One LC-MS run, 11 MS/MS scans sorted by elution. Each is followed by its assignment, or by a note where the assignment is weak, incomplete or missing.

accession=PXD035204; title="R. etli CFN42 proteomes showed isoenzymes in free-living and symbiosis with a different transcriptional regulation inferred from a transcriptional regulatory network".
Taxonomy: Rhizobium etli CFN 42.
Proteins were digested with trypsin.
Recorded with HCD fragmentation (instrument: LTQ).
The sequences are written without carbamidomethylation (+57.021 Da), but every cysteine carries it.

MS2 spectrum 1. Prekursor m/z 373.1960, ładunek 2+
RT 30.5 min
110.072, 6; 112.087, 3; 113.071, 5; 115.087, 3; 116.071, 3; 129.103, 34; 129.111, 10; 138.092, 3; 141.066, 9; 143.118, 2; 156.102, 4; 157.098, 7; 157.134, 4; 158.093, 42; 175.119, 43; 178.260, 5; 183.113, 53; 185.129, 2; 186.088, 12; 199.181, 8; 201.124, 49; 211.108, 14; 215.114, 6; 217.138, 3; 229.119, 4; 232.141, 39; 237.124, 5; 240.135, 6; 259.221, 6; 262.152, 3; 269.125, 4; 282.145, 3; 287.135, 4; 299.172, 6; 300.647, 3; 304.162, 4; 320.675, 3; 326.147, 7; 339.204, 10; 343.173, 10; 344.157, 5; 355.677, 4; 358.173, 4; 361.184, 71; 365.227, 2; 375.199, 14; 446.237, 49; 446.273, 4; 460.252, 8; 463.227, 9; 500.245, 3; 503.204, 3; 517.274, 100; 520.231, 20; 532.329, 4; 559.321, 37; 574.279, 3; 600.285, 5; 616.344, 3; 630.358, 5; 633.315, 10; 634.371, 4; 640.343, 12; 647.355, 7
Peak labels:
| m/z | ion |
|---|---|
| 112.09 | immonium R-NH3 |
| 129.10 | internal VG-CO |
| 157.10 | internal VG |
| 158.09 | y1-NH3 |
| 175.12 | y1 |
| 201.12 | a2 |
| 211.11 | b2-H2O |
| 215.11 | y2-NH3 |
| 229.12 | b2 |
| 232.14 | y2 |
| 343.17 | y3-H2O |
| 344.16 | y3-NH3 |
| 361.18 | y3 |
| 460.25 | y4 |
| 500.25 | y5-NH3 |
| 517.27 | y5 |
| 616.34 | y6 |
Potential peptides:
  EVGVEGR: high, 98%
Mods: none
Calculated mass: 744.3766 Da
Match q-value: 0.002
Species: Rhizobium etli
Neutral mass: 744.377 Da
Looks chimeric with: NALAAER (2+, m/z 372.70): b2 186.09, b3 299.17, y2 304.16, y3 375.20, y4 446.24, y5 559.32, y6 630.36

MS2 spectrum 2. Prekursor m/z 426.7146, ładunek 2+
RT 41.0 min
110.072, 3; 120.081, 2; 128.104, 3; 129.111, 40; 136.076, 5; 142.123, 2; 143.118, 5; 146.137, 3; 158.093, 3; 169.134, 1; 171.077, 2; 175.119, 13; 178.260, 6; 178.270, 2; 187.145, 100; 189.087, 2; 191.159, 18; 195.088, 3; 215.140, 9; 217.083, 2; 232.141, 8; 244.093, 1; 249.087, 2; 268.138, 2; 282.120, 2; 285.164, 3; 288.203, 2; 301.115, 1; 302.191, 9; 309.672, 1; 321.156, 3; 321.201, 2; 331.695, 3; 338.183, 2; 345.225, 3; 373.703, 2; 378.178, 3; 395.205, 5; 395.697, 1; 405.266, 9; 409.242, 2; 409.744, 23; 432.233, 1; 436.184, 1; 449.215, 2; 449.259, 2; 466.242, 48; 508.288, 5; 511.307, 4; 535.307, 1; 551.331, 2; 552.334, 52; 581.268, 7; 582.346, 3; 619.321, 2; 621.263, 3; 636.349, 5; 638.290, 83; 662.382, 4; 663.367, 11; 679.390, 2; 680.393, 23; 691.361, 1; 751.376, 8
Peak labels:
| m/z | ion |
|---|---|
| 136.08 | immonium Y |
| 158.09 | y1-NH3 |
| 175.12 | y1 |
| 187.15 | a2 |
| 215.14 | b2 |
| 244.09 | internal GDA |
| 301.12 | internal GDAG |
| 321.16 | y2-NH3 |
| 338.18 | y2 |
| 378.18 | y3-NH3 |
| 395.21 | y3 |
| 449.22 | y4-NH3 |
| 466.24 | y4 |
| 581.27 | y5 |
| 621.26 | y6-NH3 |
| 638.29 | y6 |
| 751.38 | y7 |
Potential peptides:
  TLGDAGYR: high, 99%
Mods: none
Calculated mass: 851.4137 Da
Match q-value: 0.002
Species: Rhizobium etli
Neutral mass: 851.415 Da

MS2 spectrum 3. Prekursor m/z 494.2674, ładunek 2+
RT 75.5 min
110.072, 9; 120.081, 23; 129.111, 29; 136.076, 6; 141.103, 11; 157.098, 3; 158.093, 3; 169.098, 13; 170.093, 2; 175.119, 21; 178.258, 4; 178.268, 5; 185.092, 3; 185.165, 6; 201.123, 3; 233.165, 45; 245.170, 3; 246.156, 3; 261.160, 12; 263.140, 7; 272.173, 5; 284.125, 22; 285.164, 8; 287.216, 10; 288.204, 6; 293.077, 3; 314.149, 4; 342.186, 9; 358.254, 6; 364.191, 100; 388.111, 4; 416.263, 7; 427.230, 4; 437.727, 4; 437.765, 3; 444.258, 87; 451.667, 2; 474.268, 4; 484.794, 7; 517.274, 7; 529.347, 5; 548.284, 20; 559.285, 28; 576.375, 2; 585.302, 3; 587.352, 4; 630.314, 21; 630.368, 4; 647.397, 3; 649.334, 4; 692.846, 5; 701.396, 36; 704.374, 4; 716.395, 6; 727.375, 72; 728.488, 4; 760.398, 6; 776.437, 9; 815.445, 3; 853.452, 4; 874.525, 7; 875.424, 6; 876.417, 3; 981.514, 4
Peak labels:
| m/z | ion |
|---|---|
| 120.08 | immonium F |
| 141.10 | internal PA-CO |
| 158.09 | y1-NH3 |
| 169.10 | internal PA |
| 175.12 | y1 |
| 233.17 | a2 |
| 261.16 | b2 |
| 284.13 | internal PAD |
| 364.19 | y7++ |
| 427.23 | y4-NH3 |
| 437.73 | y8++ |
| 444.26 | y4 |
| 559.29 | y5 |
| 727.38 | y7 |
Potential peptides:
  LFPADPATR: fairly high, 95%
Mods: none
Calculated mass: 986.5185 Da
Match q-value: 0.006
Species: Rhizobium etli
Neutral mass: 986.520 Da

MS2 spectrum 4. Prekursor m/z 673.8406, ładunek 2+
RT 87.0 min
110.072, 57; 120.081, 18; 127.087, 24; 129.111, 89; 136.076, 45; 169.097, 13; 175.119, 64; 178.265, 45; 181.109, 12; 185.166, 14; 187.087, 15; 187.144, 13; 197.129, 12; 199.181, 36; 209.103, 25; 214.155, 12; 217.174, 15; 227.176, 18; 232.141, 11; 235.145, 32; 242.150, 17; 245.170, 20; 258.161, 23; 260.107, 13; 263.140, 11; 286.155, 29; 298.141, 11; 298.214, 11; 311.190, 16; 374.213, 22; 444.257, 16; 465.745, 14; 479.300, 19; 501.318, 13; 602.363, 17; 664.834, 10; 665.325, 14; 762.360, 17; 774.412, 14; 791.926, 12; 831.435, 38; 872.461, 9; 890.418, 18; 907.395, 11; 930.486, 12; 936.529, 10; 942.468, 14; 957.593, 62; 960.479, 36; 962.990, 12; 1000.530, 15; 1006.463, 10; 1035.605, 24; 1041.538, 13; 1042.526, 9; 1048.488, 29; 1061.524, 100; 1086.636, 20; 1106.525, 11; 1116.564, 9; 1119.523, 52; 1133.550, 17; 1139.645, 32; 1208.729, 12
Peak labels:
| m/z | ion |
|---|---|
| 175.12 | y1 |
| 258.16 | a2 |
| 286.16 | b2 |
| 501.32 | y5 |
| 602.36 | y6 |
| 664.83 | precursor-H2O++ |
| 665.33 | precursor-NH3++ |
| 774.41 | y8 |
| 831.44 | y9 |
| 942.47 | y10-H2O |
| 960.48 | y10 |
| 1061.52 | y11 |
Potential peptides:
  VWTEGGDTAALAR: high, 98%
Mods: none
Calculated mass: 1345.6626 Da
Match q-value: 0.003
Species: Rhizobium etli
Neutral mass: 1345.667 Da

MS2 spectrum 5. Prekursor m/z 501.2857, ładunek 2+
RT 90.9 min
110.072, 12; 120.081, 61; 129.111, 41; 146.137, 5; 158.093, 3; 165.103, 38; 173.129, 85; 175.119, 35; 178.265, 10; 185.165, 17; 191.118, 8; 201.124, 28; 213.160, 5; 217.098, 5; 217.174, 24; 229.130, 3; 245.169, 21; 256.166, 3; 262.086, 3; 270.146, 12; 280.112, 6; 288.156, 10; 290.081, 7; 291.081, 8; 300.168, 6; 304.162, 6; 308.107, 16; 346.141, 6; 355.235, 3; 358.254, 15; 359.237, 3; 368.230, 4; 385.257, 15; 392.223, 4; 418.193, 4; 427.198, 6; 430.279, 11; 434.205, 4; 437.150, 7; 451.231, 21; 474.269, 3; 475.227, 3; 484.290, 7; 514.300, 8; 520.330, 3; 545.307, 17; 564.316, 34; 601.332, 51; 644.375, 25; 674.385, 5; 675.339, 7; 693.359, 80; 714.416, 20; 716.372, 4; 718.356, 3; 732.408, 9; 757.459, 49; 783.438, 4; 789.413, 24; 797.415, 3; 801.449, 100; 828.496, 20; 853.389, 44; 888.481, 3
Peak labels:
| m/z | ion |
|---|---|
| 158.09 | y1-NH3 |
| 175.12 | y1 |
| 185.17 | a2 |
| 213.16 | b2 |
| 229.13 | y2-NH3 |
| 359.24 | y3 |
| 474.27 | y4 |
| 674.39 | y6 |
| 789.41 | y7 |
| 888.48 | y8 |
Potential peptides:
  LVDSIDIAR: fairly high, 85%
  other: very low, 15%
Mods: none
Calculated mass: 1000.5553 Da
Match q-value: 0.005
Species: Rhizobium etli
Neutral mass: 1000.557 Da

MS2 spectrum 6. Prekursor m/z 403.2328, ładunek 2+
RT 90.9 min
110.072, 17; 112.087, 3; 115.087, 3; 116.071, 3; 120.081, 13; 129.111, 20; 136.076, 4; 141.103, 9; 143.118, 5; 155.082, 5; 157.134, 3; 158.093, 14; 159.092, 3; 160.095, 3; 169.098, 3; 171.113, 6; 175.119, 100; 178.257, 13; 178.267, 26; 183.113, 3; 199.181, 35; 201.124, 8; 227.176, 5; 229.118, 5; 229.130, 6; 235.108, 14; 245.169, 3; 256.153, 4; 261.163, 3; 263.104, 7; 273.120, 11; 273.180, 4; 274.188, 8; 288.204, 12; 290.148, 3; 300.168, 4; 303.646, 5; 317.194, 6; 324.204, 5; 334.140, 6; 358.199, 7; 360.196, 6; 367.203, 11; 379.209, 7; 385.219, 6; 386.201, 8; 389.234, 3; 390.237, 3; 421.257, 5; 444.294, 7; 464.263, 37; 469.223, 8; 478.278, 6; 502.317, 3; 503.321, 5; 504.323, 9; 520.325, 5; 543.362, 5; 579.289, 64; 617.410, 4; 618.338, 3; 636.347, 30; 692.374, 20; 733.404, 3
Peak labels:
| m/z | ion |
|---|---|
| 112.09 | immonium R-NH3 |
| 120.08 | immonium F |
| 158.09 | y1-NH3 |
| 175.12 | y1 |
| 199.18 | a2 |
| 201.12 | internal LD-CO |
| 227.18 | b2 |
| 229.12 | internal LD |
| 229.13 | y2-NH3 |
| 235.11 | internal DF-CO |
| 263.10 | internal DF |
| 290.15 | y5++ |
| 300.17 | y3-NH3 |
| 317.19 | y3 |
| 334.14 | internal DFA |
| 464.26 | y4 |
| 579.29 | y5 |
| 692.37 | y6 |
Potential peptides:
  LLDFAAR: fairly high, 85%
  other: very low, 15%
Mods: none
Calculated mass: 804.4494 Da
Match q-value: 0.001
Neutral mass: 804.451 Da

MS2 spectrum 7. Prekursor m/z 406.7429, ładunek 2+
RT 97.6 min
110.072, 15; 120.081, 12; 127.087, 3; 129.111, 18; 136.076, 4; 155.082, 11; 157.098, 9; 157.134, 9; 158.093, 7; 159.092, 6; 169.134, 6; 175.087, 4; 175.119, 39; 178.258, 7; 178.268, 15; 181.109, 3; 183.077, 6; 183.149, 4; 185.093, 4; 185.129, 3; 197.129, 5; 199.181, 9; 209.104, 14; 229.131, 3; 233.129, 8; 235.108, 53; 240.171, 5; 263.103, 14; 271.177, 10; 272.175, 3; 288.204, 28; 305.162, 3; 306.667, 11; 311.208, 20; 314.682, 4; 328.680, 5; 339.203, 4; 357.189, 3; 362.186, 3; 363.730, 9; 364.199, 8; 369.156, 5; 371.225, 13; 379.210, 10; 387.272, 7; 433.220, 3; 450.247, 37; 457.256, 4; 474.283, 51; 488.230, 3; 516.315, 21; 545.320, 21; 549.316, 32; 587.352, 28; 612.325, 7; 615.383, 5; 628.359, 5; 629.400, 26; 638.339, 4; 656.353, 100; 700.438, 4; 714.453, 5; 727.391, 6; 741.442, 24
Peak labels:
| m/z | ion |
|---|---|
| 158.09 | y1-NH3 |
| 159.09 | immonium W |
| 175.12 | y1 |
| 240.17 | a3 |
| 271.18 | y2-NH3 |
| 288.20 | y2 |
| 545.32 | y4 |
Potential peptides:
  VAPWALR: very low, 25%
  VAPAWLR: very low, 15%
  other: low, 60%
The order of two neighbouring residues is in doubt.
Neutral mass: 811.471 Da

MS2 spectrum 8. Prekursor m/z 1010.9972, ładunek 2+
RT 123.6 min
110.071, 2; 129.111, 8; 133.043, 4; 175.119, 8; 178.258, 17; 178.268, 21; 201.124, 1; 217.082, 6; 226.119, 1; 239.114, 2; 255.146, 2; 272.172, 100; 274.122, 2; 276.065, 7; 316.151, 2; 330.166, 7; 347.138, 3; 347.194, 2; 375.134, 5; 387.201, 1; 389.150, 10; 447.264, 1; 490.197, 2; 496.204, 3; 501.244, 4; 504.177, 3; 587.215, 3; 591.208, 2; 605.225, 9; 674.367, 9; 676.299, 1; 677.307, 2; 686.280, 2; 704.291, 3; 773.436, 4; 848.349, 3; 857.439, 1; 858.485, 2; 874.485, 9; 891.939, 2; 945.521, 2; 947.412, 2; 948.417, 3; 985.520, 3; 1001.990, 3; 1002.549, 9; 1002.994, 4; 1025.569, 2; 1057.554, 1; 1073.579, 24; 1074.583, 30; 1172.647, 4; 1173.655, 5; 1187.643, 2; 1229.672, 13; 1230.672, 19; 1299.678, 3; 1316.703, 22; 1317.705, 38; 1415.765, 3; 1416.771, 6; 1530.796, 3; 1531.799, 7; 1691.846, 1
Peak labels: none made
Potential peptides: no confident match
Neutral mass: 2019.980 Da

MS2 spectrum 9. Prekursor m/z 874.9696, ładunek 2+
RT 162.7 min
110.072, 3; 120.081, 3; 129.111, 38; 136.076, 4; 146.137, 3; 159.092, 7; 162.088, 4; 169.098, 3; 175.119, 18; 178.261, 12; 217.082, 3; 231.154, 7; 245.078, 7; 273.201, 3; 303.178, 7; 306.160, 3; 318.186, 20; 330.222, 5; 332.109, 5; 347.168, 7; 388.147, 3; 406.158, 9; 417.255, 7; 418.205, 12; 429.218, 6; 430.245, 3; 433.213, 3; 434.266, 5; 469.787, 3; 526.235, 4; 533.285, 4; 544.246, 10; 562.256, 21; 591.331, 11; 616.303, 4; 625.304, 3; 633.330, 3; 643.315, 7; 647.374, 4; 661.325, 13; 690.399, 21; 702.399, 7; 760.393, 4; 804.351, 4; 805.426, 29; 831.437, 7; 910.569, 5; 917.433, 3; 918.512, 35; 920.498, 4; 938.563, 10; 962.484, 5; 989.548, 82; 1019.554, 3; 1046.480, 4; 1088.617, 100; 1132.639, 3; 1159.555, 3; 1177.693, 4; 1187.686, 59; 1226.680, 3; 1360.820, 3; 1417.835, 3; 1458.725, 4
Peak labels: none made
Potential peptides: unassigned
Neutral mass: 1747.925 Da

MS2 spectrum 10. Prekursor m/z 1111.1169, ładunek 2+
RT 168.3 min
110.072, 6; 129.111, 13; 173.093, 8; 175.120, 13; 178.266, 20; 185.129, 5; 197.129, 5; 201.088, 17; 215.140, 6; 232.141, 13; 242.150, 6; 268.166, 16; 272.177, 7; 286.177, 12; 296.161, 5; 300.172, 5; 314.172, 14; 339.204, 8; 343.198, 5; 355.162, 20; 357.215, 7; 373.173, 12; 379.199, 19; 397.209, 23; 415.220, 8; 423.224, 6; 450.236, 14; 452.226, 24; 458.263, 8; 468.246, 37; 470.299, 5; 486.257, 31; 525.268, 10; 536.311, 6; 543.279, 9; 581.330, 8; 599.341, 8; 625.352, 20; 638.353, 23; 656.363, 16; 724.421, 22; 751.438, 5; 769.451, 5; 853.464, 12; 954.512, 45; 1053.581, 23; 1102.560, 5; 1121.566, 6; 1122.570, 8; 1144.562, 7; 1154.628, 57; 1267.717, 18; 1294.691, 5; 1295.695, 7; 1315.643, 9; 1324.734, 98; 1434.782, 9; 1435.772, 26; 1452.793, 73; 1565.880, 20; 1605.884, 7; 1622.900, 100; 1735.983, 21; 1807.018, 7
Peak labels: none made
Potential peptides: not identified
Neutral mass: 2220.219 Da

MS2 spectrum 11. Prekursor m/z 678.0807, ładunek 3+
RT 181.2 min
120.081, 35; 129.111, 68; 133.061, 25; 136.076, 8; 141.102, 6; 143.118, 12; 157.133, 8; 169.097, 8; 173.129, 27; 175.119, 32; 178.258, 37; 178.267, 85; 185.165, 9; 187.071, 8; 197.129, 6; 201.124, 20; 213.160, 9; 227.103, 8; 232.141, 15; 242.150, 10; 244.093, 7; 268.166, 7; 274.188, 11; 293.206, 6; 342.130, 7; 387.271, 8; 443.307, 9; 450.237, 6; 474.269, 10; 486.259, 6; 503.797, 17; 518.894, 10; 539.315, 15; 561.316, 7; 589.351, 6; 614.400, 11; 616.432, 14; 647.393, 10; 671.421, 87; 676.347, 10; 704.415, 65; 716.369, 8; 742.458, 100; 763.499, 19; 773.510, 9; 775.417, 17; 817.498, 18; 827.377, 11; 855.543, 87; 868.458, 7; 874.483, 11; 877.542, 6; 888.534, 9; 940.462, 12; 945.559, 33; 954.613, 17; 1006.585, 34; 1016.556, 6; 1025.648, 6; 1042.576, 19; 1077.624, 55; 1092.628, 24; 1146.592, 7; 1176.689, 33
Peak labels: none made
Potential peptides: unassigned
Neutral mass: 2031.220 Da